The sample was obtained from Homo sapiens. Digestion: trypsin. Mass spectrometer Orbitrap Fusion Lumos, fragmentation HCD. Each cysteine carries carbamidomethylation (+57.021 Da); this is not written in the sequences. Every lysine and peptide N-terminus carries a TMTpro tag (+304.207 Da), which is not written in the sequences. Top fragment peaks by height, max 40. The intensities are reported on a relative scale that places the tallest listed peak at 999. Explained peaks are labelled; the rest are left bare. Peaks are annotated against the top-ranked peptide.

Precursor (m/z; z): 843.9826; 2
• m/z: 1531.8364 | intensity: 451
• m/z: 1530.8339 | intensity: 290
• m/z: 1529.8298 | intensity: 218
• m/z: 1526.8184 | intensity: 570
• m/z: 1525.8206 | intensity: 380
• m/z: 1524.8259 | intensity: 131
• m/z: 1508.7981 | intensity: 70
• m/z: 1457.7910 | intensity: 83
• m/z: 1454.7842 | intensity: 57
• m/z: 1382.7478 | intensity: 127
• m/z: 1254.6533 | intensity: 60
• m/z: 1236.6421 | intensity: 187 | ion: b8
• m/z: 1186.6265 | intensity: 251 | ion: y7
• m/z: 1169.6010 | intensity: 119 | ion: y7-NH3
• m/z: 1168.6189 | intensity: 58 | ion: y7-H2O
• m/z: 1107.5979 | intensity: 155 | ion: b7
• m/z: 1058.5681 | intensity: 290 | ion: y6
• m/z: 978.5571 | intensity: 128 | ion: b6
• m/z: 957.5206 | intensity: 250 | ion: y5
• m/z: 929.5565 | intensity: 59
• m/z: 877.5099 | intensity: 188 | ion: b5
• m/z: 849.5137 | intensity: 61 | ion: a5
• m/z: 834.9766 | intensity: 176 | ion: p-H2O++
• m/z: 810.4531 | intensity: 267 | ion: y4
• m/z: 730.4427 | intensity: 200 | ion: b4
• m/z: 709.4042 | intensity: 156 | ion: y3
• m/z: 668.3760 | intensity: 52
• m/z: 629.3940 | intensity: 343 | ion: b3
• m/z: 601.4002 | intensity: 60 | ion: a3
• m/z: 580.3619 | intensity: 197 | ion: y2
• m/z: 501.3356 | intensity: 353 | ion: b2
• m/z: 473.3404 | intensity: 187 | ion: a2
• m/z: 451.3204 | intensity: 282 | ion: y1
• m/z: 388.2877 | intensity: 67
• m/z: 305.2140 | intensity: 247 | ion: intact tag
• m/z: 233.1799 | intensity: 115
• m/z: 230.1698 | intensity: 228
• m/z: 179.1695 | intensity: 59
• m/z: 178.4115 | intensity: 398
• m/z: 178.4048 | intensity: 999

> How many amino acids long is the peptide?
The peptide is 9 residues long.

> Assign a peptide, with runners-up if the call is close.
PVQTFTEEK [99%]

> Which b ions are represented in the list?
b2, b3, b4, b5, b6, b7 and b8.

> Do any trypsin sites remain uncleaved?
Missed sites: 0.

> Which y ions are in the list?
y1, y2, y3, y4, y5, y6 and y7.

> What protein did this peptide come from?
Tropomodulin-3 (TMOD3, Q9NYL9), residues 104 to 112.